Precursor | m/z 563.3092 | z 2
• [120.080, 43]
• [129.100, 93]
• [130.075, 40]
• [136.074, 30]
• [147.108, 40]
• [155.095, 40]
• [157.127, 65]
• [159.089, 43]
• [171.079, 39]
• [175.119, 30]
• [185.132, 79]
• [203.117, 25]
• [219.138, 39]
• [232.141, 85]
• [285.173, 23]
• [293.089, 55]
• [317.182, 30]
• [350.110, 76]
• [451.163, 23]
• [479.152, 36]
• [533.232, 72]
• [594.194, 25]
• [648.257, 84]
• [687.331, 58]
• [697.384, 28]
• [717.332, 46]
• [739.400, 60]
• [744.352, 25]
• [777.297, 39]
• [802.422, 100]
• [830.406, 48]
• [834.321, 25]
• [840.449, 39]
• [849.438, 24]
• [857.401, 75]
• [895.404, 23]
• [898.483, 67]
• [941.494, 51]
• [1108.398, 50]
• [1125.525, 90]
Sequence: LATTGTLSYAK
Estimated confidence: 90%
Modified residues: none
Elemental formula: C50H84N12O17
Calculated monoisotopic mass: 1124.6077 Da
Error: -3.5 ppm
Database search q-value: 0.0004
Order not shown by the fragments: L1-A2, G5-K11
Peak annotations:
739.400 y7
840.449 y8
941.494 y9
136.074 Imm-Y

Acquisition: For digestion, trypsin was used.